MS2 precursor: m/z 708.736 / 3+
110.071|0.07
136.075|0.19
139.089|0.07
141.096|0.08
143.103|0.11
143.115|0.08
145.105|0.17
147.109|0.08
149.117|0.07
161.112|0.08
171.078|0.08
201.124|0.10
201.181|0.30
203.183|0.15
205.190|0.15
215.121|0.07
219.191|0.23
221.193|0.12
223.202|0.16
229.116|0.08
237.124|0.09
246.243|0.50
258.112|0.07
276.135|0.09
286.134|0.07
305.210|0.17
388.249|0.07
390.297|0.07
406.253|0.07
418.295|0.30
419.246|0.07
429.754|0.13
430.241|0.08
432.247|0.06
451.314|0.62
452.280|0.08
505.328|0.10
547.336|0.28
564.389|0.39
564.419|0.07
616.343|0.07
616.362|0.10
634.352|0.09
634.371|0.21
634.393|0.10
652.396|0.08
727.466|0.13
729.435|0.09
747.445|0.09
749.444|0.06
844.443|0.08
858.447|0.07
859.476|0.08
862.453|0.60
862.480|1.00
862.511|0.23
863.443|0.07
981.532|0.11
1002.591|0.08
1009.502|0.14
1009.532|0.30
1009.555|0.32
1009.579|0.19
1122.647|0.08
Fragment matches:
b(5) 862.480
y(1) 451.314
b(6) 1009.555
b(1) 418.295
b(2) 547.336
b(3) 634.371
Y immonium 136.075
whole tag 305.210
y(3) 727.466
b(3)-H2O 616.362
b(4) 747.445
b(4)-H2O 729.435
y(6) 1002.591
b(7) 1122.647
y(4)-NH3++ 406.253
a(1) 390.297
Candidate: [+304.2054]-LESLDFLSSTYLK[+304.2054] 99%
Mods: an iTRAQ 8-plex tag on the N-terminus and an iTRAQ 8-plex tag on K13
Elemental formula: C84[13C]14H158N20[15N]2O29
Explained intensity: 37%
Backbone bonds with an ion: 9 of 12
Taxon: Felis catus
Observed mass: 2123.186 Da
Residues the ladder does not order: S8-T10, Y11-L12

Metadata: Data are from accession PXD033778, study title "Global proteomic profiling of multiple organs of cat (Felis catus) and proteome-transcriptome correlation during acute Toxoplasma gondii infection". The sample under study is from Felis catus. Cleavage enzyme: trypsin. What were the spectra measured on? TripleTOF 5600.